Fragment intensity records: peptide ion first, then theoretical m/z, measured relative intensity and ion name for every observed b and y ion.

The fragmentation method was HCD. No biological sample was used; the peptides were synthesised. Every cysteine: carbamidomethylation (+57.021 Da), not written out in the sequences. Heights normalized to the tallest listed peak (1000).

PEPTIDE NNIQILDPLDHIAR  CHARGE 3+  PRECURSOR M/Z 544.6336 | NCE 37
• 175.119 | 120 (y1)
• 229.093 | 553 (b2)
• 246.156 | 93 (y2)
• 248.653 | 44 (y4++)
• 306.167 | 21 (y5++)
• 342.177 | 187 (b3)
• 359.240 | 89 (y3)
• 362.709 | 71 (y6++)
• 411.235 | 733 (y7++)
• 468.749 | 146 (y8++)
• 496.299 | 527 (y4)
• 525.291 | 56 (y9++)
• 611.326 | 361 (y5)
• 724.410 | 142 (y6)
• 821.463 | 1000 (y7)
• 936.490 | 237 (y8)
• 1049.574 | 203 (y9)
• 1162.658 | 55 (y10)

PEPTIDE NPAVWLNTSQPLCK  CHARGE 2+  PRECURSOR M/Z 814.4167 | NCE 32
• 147.113 | 160 (y1)
• 212.103 | 796 (b2)
• 283.140 | 663 (b3)
• 307.143 | 245 (y2)
• 382.208 | 342 (b4)
• 517.280 | 1000 (y4)
• 568.288 | 73 (b5)
• 681.372 | 83 (b6)
• 732.371 | 171 (y6)
• 757.395 | 43 (y13++)
• 833.419 | 112 (y7)
• 947.461 | 366 (y8)
• 1060.546 | 363 (y9)
• 1246.625 | 592 (y10)
• 1345.693 | 175 (y11)

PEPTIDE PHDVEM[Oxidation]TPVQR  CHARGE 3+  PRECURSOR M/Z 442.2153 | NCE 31
• 175.119 | 111 (y1)
• 235.119 | 181 (b2)
• 250.153 | 263 (y4++)
• 289.632 | 50 (b5++)
• 300.677 | 18 (y5++)
• 303.178 | 118 (y2)
• 350.146 | 116 (b3)
• 363.150 | 178 (b6++)
• 374.195 | 4 (y6++)
• 402.246 | 185 (y3)
• 413.674 | 22 (b7++)
• 449.214 | 140 (b4)
• 499.299 | 1000 (y4)
• 578.257 | 240 (b5)
• 600.346 | 124 (y5)
• 614.293 | 5 (y10++)
• 725.292 | 88 (b6)
• 747.382 | 11 (y6)
• 826.340 | 18 (b7)

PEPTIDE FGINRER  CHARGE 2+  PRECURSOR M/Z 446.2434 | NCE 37
• 175.119 | 1000 (y1)
• 205.097 | 248 (b2)
• 304.162 | 156 (y2)
• 344.198 | 67 (y5++)
• 359.188 | 63 (b6++)
• 372.709 | 305 (y6++)
• 588.325 | 244 (b5)
• 717.368 | 133 (b6)

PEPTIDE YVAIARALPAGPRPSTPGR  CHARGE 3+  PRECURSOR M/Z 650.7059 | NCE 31
• 175.119 | 873 (y1)
• 263.139 | 652 (b2)
• 329.193 | 207 (y3)
• 334.176 | 636 (b3)
• 546.799 | 362 (y11++)
• 603.341 | 354 (y12++)
• 614.326 | 825 (y6)
• 638.860 | 646 (y13++)
• 668.896 | 637 (b13++)
• 674.398 | 157 (b6)
• 745.436 | 686 (b7)
• 811.462 | 607 (b16++)
• 858.520 | 207 (b8)
• 888.499 | 1000 (b18++)
• 1026.609 | 145 (b10)
• 1083.631 | 299 (b11)

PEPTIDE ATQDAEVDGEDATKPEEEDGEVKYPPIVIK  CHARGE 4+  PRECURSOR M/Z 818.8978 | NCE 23
• 147.113 | 68 (y1)
• 173.092 | 440 (b2)
• 260.197 | 55 (y2)
• 301.151 | 120 (b3)
• 359.265 | 27 (y3)
• 416.178 | 323 (b4)
• 479.310 | 40 (y8++)
• 487.215 | 231 (b5)
• 528.844 | 69 (y9++)
• 616.257 | 161 (b6)
• 621.876 | 192 (y11++)
• 657.354 | 28 (y17+++)
• 666.455 | 106 (y6)
• 714.716 | 46 (y19+++)
• 715.326 | 122 (b7)
• 716.315 | 53 (b14++)
• 753.058 | 70 (y20+++)
• 829.518 | 64 (y7)
• 830.353 | 39 (b8)
• 853.422 | 760 (y23+++)
• 886.445 | 649 (y24+++)
• 921.480 | 231 (y16++)
• 929.459 | 669 (y25+++)
• 953.138 | 522 (y26+++)
• 957.613 | 32 (y8)
• 985.528 | 49 (y17++)
• 991.480 | 1000 (y27+++)
• 1034.166 | 356 (y28+++)
• 1279.629 | 29 (y23++)

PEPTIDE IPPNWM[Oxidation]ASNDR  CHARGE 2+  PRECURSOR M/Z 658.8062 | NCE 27
• 175.119 | 18 (y1)
• 211.144 | 101 (b2)
• 422.240 | 3 (b4)
• 491.221 | 4 (y4)
• 505.211 | 2 (y8++)
• 553.738 | 133 (y9++)
• 562.258 | 15 (y5)
• 602.264 | 1000 (y10++)
• 608.319 | 8 (b5)
• 709.293 | 19 (y6)
• 755.354 | 2 (b6)
• 826.392 | 2 (b7)
• 895.373 | 23 (y7)
• 1009.416 | 19 (y8)
• 1106.468 | 293 (y9)
• 1142.494 | 3 (b10)
• 1203.521 | 7 (y10)

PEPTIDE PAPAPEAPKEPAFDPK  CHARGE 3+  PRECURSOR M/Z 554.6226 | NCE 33
• 147.113 | 93 (y1)
• 169.097 | 444 (b2)
• 244.166 | 1000 (y2)
• 266.150 | 39 (b3)
• 337.187 | 76 (b4)
• 494.759 | 7 (b10++)
• 506.261 | 16 (y4)
• 514.774 | 23 (y9++)
• 550.293 | 45 (y10++)
• 563.282 | 29 (b6)
• 634.320 | 57 (b7)
• 652.338 | 45 (b13++)
• 663.340 | 411 (y12++)
• 674.351 | 119 (y6)
• 698.859 | 58 (y13++)
• 709.851 | 27 (b14++)
• 747.385 | 227 (y14++)
• 782.904 | 50 (y15++)
• 803.393 | 38 (y7)
• 859.467 | 11 (b9)
• 931.488 | 10 (y8)
• 988.510 | 14 (b10)
• 1028.541 | 81 (y9)
• 1099.578 | 23 (y10)
• 1228.621 | 10 (y11)
• 1325.674 | 19 (y12)

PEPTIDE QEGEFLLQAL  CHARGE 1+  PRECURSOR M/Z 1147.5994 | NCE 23
• 258.108 | 16 (b2)
• 331.198 | 78 (y3)
• 444.173 | 62 (b4)
• 444.282 | 102 (y4)
• 557.366 | 121 (y5)
• 591.241 | 152 (b5)
• 704.325 | 494 (b6)
• 704.434 | 96 (y6)
• 817.409 | 792 (b7)
• 833.477 | 26 (y7)
• 890.498 | 94 (y8)
• 945.468 | 935 (b8)
• 1016.505 | 1000 (b9)
• 1019.541 | 19 (y9)